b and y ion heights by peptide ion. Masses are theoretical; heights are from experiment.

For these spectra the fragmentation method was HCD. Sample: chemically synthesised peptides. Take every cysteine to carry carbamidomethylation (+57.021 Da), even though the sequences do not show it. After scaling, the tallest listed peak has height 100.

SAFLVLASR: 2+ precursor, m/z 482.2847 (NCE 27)
159.0764[15%] = b2+
175.1190[3%] = y1+
262.1510[6%] = y2+
273.1739[2%] = y5++
306.1448[45%] = b3+
329.7159[1%] = y6++
333.1881[21%] = y3+
403.2502[5%] = y7++
419.2289[17%] = b4+
446.2722[67%] = y4+
518.2973[5%] = b5+
545.3406[100%] = y5+
631.3813[1%] = b6+
658.4246[56%] = y6+
805.4930[34%] = y7+

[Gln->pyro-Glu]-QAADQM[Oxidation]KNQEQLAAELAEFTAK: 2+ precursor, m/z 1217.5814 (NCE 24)
147.1128[7%] = y1+
218.1499[20%] = y2+
319.1976[52%] = y3+
466.2660[69%] = y4+
497.1991[19%] = b5+
595.3086[43%] = y5+
644.2344[52%] = b6+
666.3457[56%] = y6+
692.8117[15%] = b12++
728.3303[21%] = b13++
779.4298[44%] = y7+
828.3701[25%] = b15++
884.9122[16%] = b16++
886.3723[26%] = b8+
895.9678[27%] = y16++
908.4724[47%] = y8+
920.4307[16%] = b17++
969.4855[16%] = y17++
979.5095[67%] = y9+
1014.4309[19%] = b9+
1033.5148[100%] = y18++
1050.5466[72%] = y10+
1091.0282[13%] = y19++
1143.4735[32%] = b10+
1163.6306[38%] = y11+
1271.5321[21%] = b11+
1291.6892[27%] = y12+
1384.6162[23%] = b12+
1420.7318[29%] = y13+
1455.6533[25%] = b13+
1548.7904[17%] = y14+
1655.7330[13%] = b15+
1662.8334[32%] = y15+
1768.8170[10%] = b16+

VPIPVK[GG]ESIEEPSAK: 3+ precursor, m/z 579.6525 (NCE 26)
147.1128[1%] = y1+
197.1284[15%] = b2+
310.2125[12%] = b3+
374.7394[2%] = b6++
387.2056[1%] = y7++
402.2347[12%] = y4+
407.2653[1%] = b4+
439.2607[4%] = b7++
482.7767[2%] = b8++
506.3337[4%] = b5+
531.2773[7%] = y5+
539.3188[2%] = b9++
616.3119[5%] = y10++
660.3199[31%] = y6+
665.8461[2%] = y11++
714.3724[100%] = y12++
748.4716[1%] = b6+
770.9145[19%] = y13++
773.4039[9%] = y7+
819.4409[13%] = y14++
860.4360[11%] = y8+
877.5142[3%] = b7+
964.5462[2%] = b8+
989.4786[6%] = y9+
1231.6165[2%] = y10+

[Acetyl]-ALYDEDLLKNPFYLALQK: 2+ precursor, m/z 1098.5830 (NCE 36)
147.1128[22%] = y1+
227.1390[100%] = b2+
275.1714[46%] = y2+
388.2554[52%] = y3+
390.2024[88%] = b3+
459.2926[66%] = y4+
505.2293[41%] = b4+
552.2846[6%] = b9++
572.3766[36%] = y5+
609.3061[14%] = b10++
611.3531[2%] = y10++
634.2719[26%] = b5+
657.8325[12%] = b11++
731.3666[5%] = b12++
735.4399[23%] = y6+
749.2988[50%] = b6+
781.9507[2%] = y13++
846.4720[2%] = y14++
862.3829[32%] = b7+
882.5084[5%] = y7+
975.4670[18%] = b8+
979.5612[50%] = y8+
985.5171[2%] = y16++
1093.6040[30%] = y9+
1103.5619[7%] = b9+
1217.6049[39%] = b10+
1221.6990[22%] = y10+
1314.6576[1%] = b11+
1334.7831[13%] = y11+
1447.8672[3%] = y12+
1461.7261[9%] = b12+
1562.8940[4%] = y13+
1624.7893[3%] = b13+
1691.9366[2%] = y14+
1806.9636[2%] = y15+

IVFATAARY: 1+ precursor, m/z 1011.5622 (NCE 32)
213.1598[26%] = b2+
338.1823[14%] = y2+
360.2282[39%] = b3+
431.2653[23%] = b4+
480.2565[11%] = y4+
532.3130[20%] = b5+
581.3042[13%] = y5+
603.3501[53%] = b6+
652.3413[7%] = y6+
674.3872[10%] = b7+
799.4097[7%] = y7+
830.4883[100%] = b8+

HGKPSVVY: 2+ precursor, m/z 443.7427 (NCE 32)
182.0812[96%] = y1+
195.0876[38%] = b2+
210.6213[4%] = b4++
254.1373[4%] = b5++
281.1496[35%] = y2+
303.6715[35%] = b6++
323.1826[58%] = b3+
353.2057[20%] = b7++
420.2354[2%] = b4+
507.2674[16%] = b5+
564.3028[7%] = y5+
606.3358[100%] = b6+
705.4042[21%] = b7+
749.4192[11%] = y7+

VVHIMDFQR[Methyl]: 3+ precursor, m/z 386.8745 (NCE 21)
189.1346[23%] = y1+
232.6344[24%] = y3++
317.1932[75%] = y2+
336.2030[70%] = b3+
348.1809[37%] = b6++
449.2871[37%] = b4+
464.2616[58%] = y3+
480.7396[43%] = y7++
530.2739[100%] = y8++
579.2885[75%] = y4+
695.3545[55%] = b6+
710.3290[18%] = y5+
823.4131[18%] = y6+

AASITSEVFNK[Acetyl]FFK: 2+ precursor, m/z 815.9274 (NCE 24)
143.0815[7%] = b2+
147.1128[11%] = y1+
230.1135[27%] = b3+
294.1812[17%] = y2+
343.1976[12%] = b4+
441.2496[19%] = y3+
444.2453[20%] = b5+
531.2773[4%] = b6+
594.3084[2%] = y9++
611.3552[12%] = y4+
644.8323[7%] = y10++
660.3199[8%] = b7+
701.3743[6%] = y11++
725.3981[28%] = y5+
744.8903[5%] = y12++
759.3883[8%] = b8+
872.4665[72%] = y6+
906.4567[3%] = b9+
971.5349[51%] = y7+
1020.4996[1%] = b10+
1100.5775[34%] = y8+
1187.6095[79%] = y9+
1190.6052[7%] = b11+
1288.6572[100%] = y10+
1337.6736[3%] = b12+
1401.7413[5%] = y11+
1484.7421[2%] = b13+
1488.7733[4%] = y12+

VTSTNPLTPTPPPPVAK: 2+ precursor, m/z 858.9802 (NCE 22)
147.1128[3%] = y1+
201.1234[2%] = b2+
218.1499[3%] = y2+
389.2031[2%] = b4+
414.2711[2%] = y4+
503.2460[28%] = b5+
511.3239[3%] = y5+
600.2988[2%] = b6+
607.8608[14%] = y12++
608.3766[8%] = y6+
664.8823[7%] = y13++
705.4294[23%] = y7+
713.3828[12%] = b7+
715.4061[3%] = y14++
758.9221[10%] = y15++
806.4771[2%] = y8+
809.4460[3%] = y16++
814.4305[26%] = b8+
903.5298[100%] = y9+
1004.5775[25%] = y10+
1012.5309[10%] = b10+
1117.6616[4%] = y11+
1206.6365[1%] = b12+
1214.7144[49%] = y12+
1328.7573[4%] = y13+
1499.8104[1%] = b15+
1570.8475[1%] = b16+